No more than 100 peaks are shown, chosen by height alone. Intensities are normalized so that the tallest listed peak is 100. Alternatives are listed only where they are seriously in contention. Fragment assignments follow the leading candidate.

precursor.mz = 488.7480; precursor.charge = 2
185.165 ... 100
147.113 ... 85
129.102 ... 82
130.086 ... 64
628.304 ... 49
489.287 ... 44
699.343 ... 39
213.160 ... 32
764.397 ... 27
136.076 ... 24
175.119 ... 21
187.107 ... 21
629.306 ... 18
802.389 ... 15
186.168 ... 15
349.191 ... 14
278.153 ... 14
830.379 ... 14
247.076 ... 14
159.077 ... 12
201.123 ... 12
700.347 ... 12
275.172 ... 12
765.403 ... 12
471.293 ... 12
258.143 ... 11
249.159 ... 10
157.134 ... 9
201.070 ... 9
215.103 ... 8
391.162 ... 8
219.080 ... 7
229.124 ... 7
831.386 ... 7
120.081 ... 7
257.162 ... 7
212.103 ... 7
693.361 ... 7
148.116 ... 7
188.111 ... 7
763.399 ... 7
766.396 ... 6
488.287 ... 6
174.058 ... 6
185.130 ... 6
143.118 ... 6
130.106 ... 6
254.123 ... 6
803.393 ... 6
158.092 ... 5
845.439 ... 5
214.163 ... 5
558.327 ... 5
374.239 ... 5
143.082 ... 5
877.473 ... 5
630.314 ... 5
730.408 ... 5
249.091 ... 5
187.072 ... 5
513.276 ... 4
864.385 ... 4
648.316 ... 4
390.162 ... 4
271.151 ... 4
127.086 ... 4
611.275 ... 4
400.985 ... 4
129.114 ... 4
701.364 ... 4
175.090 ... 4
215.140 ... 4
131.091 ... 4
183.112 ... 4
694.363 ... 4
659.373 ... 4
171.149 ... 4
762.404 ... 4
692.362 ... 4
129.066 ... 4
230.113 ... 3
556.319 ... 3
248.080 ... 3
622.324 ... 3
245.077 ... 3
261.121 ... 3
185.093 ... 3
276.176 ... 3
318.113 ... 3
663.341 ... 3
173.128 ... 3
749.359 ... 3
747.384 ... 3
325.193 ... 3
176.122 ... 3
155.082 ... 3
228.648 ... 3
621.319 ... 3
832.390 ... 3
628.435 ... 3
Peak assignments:
ion	m/z
y1+ +K	147.113
y2+ +M	278.153
y3+ +A	349.191
b2+ +NR	271.151
b4+ +LE	513.276
b5+ +D	628.304
b6+ +A	699.343
b7+ +M	830.379
y1-H2O+	129.102
y1-NH3+	130.086
b2-NH3+	254.123
b5-NH3+	611.275
a7+	802.389
Imm-R	129.114
y1-H2O+ 13C	130.106
y1-NH3+ 13C	131.091
y1+ 13C	148.116
b5+ 13C	629.306
b5+ 13C2	630.314
b6+ 13C	700.347
a7+ 13C	803.393
b7+ 13C	831.386
b7+ 13C2	832.390
Proposed sequence: NRLEDAMK (confident)
Calculated mass: 975.4808 Da | Intensity explained: 41% | Backbone bonds with an ion: 5 of 7 | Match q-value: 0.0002
Probable co-eluting peptide: MDATSPNIK, 2+, precursor 488.74. Ions: b2+ 247.076, b3+ 318.113, y3+ 374.239, y4+ 471.293, y5+ 558.327, y6+ 659.373, y7+ 730.408, y8+ 845.439

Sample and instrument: Enzyme: trypsin. The measurements used Q Exactive HF as the mass spectrometer and HCD for fragmentation.